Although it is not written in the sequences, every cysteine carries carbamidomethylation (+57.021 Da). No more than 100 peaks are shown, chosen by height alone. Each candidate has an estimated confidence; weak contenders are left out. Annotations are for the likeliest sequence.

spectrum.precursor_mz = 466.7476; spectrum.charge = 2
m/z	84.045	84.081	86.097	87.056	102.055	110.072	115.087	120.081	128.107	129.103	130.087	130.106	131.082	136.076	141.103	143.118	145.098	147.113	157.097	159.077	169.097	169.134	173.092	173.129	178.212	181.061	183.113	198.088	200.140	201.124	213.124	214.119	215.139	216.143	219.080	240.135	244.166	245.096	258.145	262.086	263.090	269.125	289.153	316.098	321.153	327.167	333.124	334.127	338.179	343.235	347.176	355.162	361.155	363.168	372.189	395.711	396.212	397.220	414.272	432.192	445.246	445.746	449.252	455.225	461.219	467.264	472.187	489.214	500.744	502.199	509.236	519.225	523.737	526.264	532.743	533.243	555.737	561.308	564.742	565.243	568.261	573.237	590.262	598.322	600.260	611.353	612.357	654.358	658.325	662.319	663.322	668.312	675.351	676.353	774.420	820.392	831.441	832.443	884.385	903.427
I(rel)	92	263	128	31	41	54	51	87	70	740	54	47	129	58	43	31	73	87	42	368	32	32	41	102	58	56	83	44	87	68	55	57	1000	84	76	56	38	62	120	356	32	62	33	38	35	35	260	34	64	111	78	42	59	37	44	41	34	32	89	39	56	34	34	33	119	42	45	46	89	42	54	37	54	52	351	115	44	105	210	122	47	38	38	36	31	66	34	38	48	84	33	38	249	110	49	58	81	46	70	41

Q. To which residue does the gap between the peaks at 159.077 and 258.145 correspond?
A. The spacing of 99.068 matches valine (V), whose residue mass is 99.068.

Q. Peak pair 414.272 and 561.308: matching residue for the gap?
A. The gap is 147.036, which matches methionine (M) with oxidation, residue mass 147.035.

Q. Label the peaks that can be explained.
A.
mz,ion
215.139,y2
343.235,y3
414.272,y4
561.308,y5
675.351,y6
338.179,y6²⁺
774.420,y7
831.441,y8
159.077,b2
258.145,b3
372.189,b4
519.225,b5
590.262,b6
611.353,y6-CH4SO
658.325,y6-NH3
240.135,b3-H2O
355.162,b4-NH3
455.225,b5-CH4SO
502.199,b5-NH3
526.264,b6-CH4SO
573.237,b6-NH3
654.358,b7-CH4SO
131.082,a2
333.124,NM[Oxidation]A internal
347.176,M[Oxidation]AK internal
361.155,VNM[Oxidation] internal
432.192,VNM[Oxidation]A internal
461.219,NM[Oxidation]AK internal
84.081,Imm-K-NH3
87.056,Imm-N
216.143,y2 isotope
334.127,NM[Oxidation]A internal isotope
612.357,y6-CH4SO isotope
676.353,y6 isotope
832.443,y8 isotope

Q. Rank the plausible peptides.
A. TGVNM[Oxidation]AKPV, 99%

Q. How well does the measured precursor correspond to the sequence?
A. From the calculated m/z, 466.7471, an error of +1.0 ppm follows.